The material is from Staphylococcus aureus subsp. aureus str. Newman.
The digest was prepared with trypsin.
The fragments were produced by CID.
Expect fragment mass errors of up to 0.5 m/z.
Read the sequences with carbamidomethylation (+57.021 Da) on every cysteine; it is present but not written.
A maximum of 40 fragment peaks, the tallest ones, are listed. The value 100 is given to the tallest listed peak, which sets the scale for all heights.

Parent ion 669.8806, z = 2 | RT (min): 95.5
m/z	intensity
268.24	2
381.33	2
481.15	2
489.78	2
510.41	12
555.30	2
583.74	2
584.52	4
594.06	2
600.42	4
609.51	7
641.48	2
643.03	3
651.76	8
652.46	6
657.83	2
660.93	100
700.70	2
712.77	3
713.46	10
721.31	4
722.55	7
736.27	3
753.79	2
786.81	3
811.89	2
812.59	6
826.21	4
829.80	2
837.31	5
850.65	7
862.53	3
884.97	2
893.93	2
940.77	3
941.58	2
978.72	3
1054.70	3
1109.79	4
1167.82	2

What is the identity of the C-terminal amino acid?
Lysine (K)

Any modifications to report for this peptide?
Affirmative: a heavy SILAC label on K11.

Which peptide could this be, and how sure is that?
#1 QTMQQLVEIIK[Label:13C(6)15N(2)] | confident

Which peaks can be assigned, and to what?
268.24 is y2, 381.33 is y3, 510.41 is y4, 609.51 is y5, 722.55 is y6, 850.65 is y7, 978.72 is y8, 1109.79 is y9, 600.42 is b5-NH3, 713.46 is b6-NH3, 812.59 is b7-NH3, 1054.70 is b9-NH3, 1167.82 is b10-NH3, 660.93 is p-H2O^2

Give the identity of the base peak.
The m/z 660.93 peak is p-H2O^2, meaning the whole peptide after loss of water.